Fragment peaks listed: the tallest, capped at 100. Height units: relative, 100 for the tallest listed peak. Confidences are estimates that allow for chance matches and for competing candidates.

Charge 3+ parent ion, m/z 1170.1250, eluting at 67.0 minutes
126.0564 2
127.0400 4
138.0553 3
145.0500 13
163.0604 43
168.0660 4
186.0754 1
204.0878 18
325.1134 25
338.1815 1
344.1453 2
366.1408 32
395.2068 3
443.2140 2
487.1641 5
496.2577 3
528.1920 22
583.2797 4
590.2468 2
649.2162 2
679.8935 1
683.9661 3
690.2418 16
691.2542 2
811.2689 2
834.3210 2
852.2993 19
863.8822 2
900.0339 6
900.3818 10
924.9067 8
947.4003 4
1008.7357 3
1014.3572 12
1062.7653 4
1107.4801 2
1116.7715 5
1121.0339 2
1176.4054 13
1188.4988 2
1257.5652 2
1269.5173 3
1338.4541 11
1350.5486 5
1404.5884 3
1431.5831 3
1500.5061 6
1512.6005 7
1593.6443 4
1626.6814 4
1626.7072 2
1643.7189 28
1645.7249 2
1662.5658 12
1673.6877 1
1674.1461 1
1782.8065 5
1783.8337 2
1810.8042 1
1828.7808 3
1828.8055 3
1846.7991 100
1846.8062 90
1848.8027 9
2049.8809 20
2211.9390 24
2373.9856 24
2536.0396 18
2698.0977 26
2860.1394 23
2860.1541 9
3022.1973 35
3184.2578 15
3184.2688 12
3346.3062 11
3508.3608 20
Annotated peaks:
y2	338.1815
y3	395.2068
y4	496.2577
y5	583.2797
b3	344.1453
b4	443.2140
b5	590.2468
b7	834.3210
b8	947.4003
HexNAc fragment	138.0553
HexNAc-2H2O	168.0660
HexNAc-H2O	186.0754
HexNAc	204.0878
HexHexNAc	366.1408
Hex2HexNAc	528.1920
Y2 3+	683.9661
Y0	1643.7189
Y1	1846.7991
Y2	2049.8809
Y3	2211.9390
Y4	2373.9856
Y5	2536.0396
precursor	3508.3608
Best hit: DIDVM[Oxidation]DELN[Glycan:HexNAc2Hex9]STGYR
Conf.: 90%
Modifications: oxidation on M5 and an N-glycan of composition HexNAc2Hex9 on N9
Monoisotopic mass: 3507.3486 Da
Matched intensity: 40%
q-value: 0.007
Neutral mass: 3507.353 Da
Order not fixed by the main ion series: D1-D3, D6-E7, Y13-R14

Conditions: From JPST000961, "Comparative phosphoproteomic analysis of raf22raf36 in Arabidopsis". Origin (species): Arabidopsis thaliana. Phosphopeptide-enriched protein digests from Arabidopsis plants analysed by LC-MS/MS on a TripleTOF 5600. Digestion protease: trypsin. Data acquired on TripleTOF 5600.